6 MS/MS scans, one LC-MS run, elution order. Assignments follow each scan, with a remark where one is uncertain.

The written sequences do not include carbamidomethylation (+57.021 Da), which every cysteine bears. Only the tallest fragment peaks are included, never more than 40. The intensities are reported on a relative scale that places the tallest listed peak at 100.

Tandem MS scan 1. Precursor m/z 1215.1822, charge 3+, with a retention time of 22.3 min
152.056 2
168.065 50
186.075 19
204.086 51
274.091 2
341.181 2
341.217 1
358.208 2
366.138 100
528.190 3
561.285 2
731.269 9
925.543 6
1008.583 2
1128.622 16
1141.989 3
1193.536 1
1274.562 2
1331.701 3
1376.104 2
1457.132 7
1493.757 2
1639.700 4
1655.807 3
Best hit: LLNINPN[Glycan:HexNAc7Hex8]K - good
Modified residues: an N-glycan of composition HexNAc7Hex8 on N7 | Elemental formula: C145H243N19O87 | Bond coverage: 2 of 7 | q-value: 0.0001
Identified fragments: y3 at 358.208 | b3 at 341.217 | y3-NH3 at 341.181 | HexNAc-2H2O oxonium at 168.065 | HexNAc-H2O oxonium at 186.075 | HexNAc oxonium at 204.086 | HexHexNAc oxonium at 366.138 | Hex2HexNAc oxonium at 528.190 | Y0 at 925.543 | Y1 at 1128.622 | Y2 at 1331.701 | Y3 at 1493.757 | Y4 at 1655.807

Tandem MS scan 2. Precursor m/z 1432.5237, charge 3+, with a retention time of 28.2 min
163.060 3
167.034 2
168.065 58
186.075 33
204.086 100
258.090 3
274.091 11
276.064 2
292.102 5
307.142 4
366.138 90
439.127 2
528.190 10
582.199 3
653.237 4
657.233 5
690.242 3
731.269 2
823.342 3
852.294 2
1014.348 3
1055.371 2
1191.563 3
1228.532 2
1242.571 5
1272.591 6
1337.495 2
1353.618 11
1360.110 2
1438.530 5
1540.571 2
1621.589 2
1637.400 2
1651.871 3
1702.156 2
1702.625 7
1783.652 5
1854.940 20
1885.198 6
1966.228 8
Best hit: none found

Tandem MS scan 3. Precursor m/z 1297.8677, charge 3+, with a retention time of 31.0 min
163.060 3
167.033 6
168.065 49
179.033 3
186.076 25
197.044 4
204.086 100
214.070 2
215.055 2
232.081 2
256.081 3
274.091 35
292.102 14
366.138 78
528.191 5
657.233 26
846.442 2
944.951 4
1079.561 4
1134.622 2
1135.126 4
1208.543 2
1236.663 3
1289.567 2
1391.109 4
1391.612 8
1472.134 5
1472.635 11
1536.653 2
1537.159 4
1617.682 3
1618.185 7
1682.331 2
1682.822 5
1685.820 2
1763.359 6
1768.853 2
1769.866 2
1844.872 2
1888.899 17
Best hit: no reliable match

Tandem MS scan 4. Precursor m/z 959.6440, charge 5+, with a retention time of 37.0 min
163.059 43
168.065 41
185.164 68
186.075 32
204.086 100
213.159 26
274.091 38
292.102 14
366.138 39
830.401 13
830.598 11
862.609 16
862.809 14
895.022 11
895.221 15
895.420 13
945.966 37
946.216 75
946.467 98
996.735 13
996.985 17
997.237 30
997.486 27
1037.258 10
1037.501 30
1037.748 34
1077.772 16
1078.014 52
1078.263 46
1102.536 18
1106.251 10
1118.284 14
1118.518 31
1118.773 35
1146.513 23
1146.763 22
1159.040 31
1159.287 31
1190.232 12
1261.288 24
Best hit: unidentified

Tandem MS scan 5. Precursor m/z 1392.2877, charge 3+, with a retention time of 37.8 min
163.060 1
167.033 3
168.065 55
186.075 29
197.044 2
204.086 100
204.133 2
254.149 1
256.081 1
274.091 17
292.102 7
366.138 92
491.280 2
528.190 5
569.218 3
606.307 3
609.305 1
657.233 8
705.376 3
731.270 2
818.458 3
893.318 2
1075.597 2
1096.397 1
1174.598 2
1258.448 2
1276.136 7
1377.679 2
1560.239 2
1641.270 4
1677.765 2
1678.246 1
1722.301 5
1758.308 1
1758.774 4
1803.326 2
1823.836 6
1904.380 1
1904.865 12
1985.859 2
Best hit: GLTLQNSQWMNGTVIVDSTVGK plus an N-glycan near 1826 Da; its composition is open, taking the precursor as the M+1 isotope peak - good
Identified fragments: y2 at 204.133 | y5 at 491.280 | y6 at 606.307 | y7 at 705.376 | y8 at 818.458 | y11 at 1075.597 | b3-H2O at 254.149 | HexNAc-2H2O oxonium at 168.065 | HexNAc-H2O oxonium at 186.075 | HexNAc oxonium at 204.086 | HexHexNAc oxonium at 366.138 | Hex2HexNAc oxonium at 528.190 | Y0²⁺ at 1174.598 | Y1²⁺ at 1276.136 | Y2²⁺ at 1377.679

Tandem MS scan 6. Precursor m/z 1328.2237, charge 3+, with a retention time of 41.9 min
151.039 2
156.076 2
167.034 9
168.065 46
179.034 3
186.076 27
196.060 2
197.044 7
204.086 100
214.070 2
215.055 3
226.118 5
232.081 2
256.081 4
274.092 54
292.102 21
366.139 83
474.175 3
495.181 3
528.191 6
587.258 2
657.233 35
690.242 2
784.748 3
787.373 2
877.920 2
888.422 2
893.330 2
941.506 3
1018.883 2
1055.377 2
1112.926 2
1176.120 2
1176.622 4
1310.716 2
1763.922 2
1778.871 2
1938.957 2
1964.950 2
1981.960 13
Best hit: none found

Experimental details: The peptides result from digestion with trypsin. For these spectra the fragmentation method was HCD.